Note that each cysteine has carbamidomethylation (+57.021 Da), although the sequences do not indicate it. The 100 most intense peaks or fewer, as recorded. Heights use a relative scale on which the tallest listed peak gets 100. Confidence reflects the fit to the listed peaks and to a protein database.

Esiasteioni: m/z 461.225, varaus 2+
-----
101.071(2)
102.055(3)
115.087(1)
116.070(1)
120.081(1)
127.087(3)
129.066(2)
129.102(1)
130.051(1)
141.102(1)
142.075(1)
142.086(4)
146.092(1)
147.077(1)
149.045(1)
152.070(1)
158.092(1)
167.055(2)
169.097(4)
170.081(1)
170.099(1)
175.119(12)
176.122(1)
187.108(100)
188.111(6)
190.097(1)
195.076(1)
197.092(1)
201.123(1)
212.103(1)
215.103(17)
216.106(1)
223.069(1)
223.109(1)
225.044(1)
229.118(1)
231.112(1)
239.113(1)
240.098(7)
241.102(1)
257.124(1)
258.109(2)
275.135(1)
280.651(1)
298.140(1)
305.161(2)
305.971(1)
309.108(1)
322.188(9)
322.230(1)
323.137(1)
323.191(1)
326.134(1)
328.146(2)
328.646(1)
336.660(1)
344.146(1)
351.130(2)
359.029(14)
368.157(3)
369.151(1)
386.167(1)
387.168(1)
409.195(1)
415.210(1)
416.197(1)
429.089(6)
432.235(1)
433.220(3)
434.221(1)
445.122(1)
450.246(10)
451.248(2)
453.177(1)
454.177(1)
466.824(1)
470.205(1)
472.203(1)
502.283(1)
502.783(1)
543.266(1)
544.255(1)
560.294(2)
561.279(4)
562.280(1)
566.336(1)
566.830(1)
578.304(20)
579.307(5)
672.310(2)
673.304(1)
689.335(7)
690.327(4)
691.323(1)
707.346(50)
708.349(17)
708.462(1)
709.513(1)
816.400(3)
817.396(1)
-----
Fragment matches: y(1) = 175.119; y(2) = 322.188; y(3) = 450.246; y(4) = 578.304; y(5) = 707.346; b(2) = 215.103; b(3) = 344.146; b(4) = 472.203; y(1)-NH3 = 158.092; y(2)-NH3 = 305.161; y(3)-H2O = 432.235; y(3)-NH3 = 433.220; y(4)-H2O = 560.294; y(4)-NH3 = 561.279; y(5)-H2O = 689.335; y(5)-NH3 = 690.327; b(2)-H2O = 197.092; b(3)-H2O = 326.134; a(2) = 187.108; internal VE-CO = 201.123; internal VE = 229.118; internal EQ-H2O = 240.098; internal QQ = 257.124; internal EQ = 258.109; internal EQQ-H2O = 368.157; internal EQQ = 386.167; immonium Q = 101.071; immonium E = 102.055; immonium F = 120.081; y(1) 13C = 176.122; a(2) 13C = 188.111; b(2) 13C = 216.106; internal EQ-H2O 13C = 241.102; y(2) 13C = 323.191; y(3)-NH3 13C = 434.221; y(3) 13C = 451.248; y(4)-NH3 13C = 562.280; y(4) 13C = 579.307; y(5) 13C = 708.349
Peptide: DVEQQFR (0.99)
Molecular formula: C39H60N12O14 | Theoretical neutral mass: 920.4352 Da | Share of listed intensity explained: 81% | Precursor neutral mass: 920.435 Da | Residues whose order the peaks leave open: D1-V2

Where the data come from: Sample origin: Xenopus laevis. The sample: material: egg extract replicating chromatin; fraction: band 06. Proteins were subjected to digestion with trypsin. Acquired on Orbitrap Fusion Lumos.